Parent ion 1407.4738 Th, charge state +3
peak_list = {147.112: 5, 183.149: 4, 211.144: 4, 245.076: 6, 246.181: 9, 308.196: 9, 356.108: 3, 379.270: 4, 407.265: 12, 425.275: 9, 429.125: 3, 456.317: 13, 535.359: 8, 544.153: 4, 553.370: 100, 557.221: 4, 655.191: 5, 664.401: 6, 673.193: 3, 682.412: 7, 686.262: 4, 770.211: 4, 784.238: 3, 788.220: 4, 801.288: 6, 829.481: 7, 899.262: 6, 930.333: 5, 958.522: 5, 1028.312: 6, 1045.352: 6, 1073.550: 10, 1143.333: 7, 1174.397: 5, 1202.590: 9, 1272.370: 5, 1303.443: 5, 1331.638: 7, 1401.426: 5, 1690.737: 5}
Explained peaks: {"147.112": "y1", "246.181": "y2", "456.317": "y4", "553.370": "y5", "682.412": "y6", "829.481": "y7", "958.522": "y8", "1073.550": "y9", "1202.590": "y10", "1331.638": "y11", "1690.737": "y14", "655.191": "b5", "784.238": "b6", "899.262": "b7", "1028.312": "b8", "1143.333": "b9", "1272.370": "b10", "1401.426": "b11", "664.401": "y6-H2O", "557.221": "b5-H3PO4", "686.262": "b6-H3PO4", "801.288": "b7-H3PO4", "930.333": "b8-H3PO4", "1045.352": "b9-H3PO4", "1174.397": "b10-H3PO4", "1303.443": "b11-H3PO4", "183.149": "internal PI-CO", "211.144": "internal PI", "245.076": "internal ED", "308.196": "internal PPI", "407.265": "internal PPIV"}
ID: KEDS(ph)DEDEDEEDEDDS(ph)DEDEDDEEEDEFEPPIVK (firm)
Modified residues: phosphorylation on S4 and phosphorylation on S16
Elemental formula: C161H232N36O93P2
Calculated monoisotopic mass: 4219.4007 Da
Precursor error: -0.3 ppm
Cleavages seen: 18 of 33
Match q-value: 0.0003
Source protein: Nucleolin (Ncl, P09405)
Taxon: Mus musculus
Order taken from the database: K1-D5, D12-E20, D21-E23, P31-I32

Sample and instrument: Species: Mus musculus. Peptides were produced with trypsin as the protease. Data acquired on Q Exactive.